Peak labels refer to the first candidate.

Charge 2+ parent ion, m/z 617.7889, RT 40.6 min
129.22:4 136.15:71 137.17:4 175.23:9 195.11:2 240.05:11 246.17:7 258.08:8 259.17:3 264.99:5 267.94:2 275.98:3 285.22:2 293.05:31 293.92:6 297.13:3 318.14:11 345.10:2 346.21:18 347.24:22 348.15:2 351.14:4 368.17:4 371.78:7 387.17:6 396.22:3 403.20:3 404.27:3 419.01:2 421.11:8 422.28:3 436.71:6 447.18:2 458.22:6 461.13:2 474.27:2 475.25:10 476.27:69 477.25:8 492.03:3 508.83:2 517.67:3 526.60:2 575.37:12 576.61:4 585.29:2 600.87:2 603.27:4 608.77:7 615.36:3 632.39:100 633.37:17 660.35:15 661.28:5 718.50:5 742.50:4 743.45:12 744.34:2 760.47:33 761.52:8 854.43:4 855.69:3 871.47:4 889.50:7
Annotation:
  175.23 y1 +R
  246.17 y2 +A
  347.24 y3 +T
  476.27 y4 +E
  575.37 y5 +V
  632.39 y6 +G
  760.47 y7 +Q
  889.50 y8 +E
  346.21 b3 +(pyro)-QAY
  475.25 b4 +E
  603.27 b5 +Q
  660.35 b6 +G
  615.36 y6-NH3
  743.45 y7-NH3
  458.22 b4-NH3
  585.29 b5-H2O
  318.14 a3
  447.18 a4
  136.15 imm Y
  477.25 y4 isotope
  633.37 y6 isotope
  661.28 b6 isotope
  744.34 y7-NH3 isotope
  761.52 y7 isotope
Sequence: (pyro)-QAYEQGVETAR
ID confidence: 99%
Mass error: +0.5 ppm; Intensity explained: 71%; Backbone bonds with an ion: 8 of 10; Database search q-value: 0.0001

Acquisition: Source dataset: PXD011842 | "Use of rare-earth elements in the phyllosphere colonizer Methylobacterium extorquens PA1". The sample is from Methylorubrum extorquens PA1. The sample: strain: PA1; material: bacterial cells; setting: in planta (Arabidopsis thaliana phyllosphere). The peptides result from digestion with trypsin. Spectra were recorded on Orbitrap Fusion using HCD fragmentation. Expect fragment mass errors of up to 0.5 m/z.